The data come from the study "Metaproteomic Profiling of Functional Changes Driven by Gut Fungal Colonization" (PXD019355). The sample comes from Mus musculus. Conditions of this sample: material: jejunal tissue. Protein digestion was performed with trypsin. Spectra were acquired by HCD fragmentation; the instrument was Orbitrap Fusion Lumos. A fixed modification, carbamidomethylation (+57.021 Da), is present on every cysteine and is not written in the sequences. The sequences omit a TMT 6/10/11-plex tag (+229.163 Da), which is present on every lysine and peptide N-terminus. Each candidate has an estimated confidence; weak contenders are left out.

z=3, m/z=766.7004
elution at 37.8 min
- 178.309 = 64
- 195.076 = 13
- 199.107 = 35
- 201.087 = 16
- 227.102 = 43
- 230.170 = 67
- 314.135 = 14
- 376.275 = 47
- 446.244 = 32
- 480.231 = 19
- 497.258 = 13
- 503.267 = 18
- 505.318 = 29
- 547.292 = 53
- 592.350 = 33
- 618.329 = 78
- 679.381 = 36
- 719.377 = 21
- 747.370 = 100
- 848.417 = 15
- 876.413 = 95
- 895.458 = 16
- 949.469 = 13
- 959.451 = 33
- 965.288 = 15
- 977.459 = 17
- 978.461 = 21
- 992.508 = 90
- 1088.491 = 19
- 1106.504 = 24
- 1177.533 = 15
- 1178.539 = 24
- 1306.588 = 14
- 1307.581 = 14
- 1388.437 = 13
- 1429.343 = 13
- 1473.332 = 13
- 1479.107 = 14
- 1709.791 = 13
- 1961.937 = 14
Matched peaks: y1 376.275, y2 505.318, y3 592.350, y4 679.381, y6 895.458, y7 992.508, b2 446.244, b3 547.292, b4 618.329, b5 747.370, b6 876.413, b7 977.459, b8 1106.504, b9 1177.533, b10 1306.588, b7-18 959.451, b8-18 1088.491, a5 719.377, a6 848.417, a7 949.469, int EP-28 199.107, int AE 201.087, int EP 227.102, int PES 314.135, tag ion 230.170, b7 13C 978.461, b10 13C 1307.581
Putative peptide: SETAEETEAEPESSSEK
P(correct): 99%
PTMs: only the fixed ones
Mass error: -0.3 ppm
Cleavages seen: 14 of 16
From protein: Triacylglycerol hydrolase DDHD2 (Ddhd2, Q80Y98)
Organism: Mus musculus
Observed mass: 2297.079 Da
Residues whose order the peaks leave open: S1-E2, E12-S13